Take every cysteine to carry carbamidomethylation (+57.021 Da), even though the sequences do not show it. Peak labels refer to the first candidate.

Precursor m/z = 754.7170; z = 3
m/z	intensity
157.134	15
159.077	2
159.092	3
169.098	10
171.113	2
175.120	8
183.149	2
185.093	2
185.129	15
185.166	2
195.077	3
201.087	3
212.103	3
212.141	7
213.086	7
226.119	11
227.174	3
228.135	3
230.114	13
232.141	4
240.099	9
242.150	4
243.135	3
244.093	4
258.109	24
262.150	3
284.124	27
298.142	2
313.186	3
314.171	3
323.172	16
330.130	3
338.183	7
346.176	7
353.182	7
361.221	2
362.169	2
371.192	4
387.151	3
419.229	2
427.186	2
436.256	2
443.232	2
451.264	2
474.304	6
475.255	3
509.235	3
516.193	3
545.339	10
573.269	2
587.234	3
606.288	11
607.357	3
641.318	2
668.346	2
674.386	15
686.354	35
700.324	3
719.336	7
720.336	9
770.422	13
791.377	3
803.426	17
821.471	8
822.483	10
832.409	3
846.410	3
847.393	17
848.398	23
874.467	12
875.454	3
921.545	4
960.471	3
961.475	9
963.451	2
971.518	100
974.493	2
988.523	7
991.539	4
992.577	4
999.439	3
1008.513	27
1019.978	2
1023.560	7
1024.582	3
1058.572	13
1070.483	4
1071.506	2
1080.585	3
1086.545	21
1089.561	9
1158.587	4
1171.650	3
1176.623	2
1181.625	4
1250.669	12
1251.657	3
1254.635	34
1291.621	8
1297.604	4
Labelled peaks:
y1: 175.120
a2: 183.149
y2: 262.150
PAD internal: 284.124
PAE internal: 298.142
EAI internal: 314.171
PPQ internal: 323.172
AEE internal: 330.130
y3: 361.221
PYT internal: 362.169
PAEE internal: 427.186
y4: 474.304
b4: 475.255
PQPAD internal: 509.235
y5: 545.339
PYTPN internal: 573.269
PPQPAD internal: 606.288
b6-H2O: 668.346
y6: 674.386
b6: 686.354
y7: 803.426
y8: 874.467
y9: 971.518
b9: 1008.513
y10: 1086.545
b11-H2O: 1158.587
b11: 1176.623
y12: 1254.635
b12: 1291.621
Candidates:
1) LPYTPNPPQPADPAEEAIVSR (confidence 0.99)
Modifications: none
Elemental formula: C101H156N26O33
Calculated monoisotopic mass: 2261.1328 Da
Intensity explained: 48%
Bond coverage: 13 of 20
Species: Verticillium dahliae
Neutral mass: 2261.129 Da
Order not fixed by the main ion series: L1-T4, P5-N6, P7-Q9, P10-A11

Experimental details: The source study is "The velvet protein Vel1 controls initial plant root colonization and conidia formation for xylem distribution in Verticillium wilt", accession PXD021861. The sample originates from Verticillium dahliae JR2. Sample conditions: strain: JR2; material: mycelium; medium: potato dextrose medium; time: 72 h growth; extract: GFP-Trap affinity pull-down. Digestion: trypsin. Instrument | Q Exactive HF. These are deconvoluted peaks, so an ion of higher charge, the precursor included, can appear at its 1+ m/z.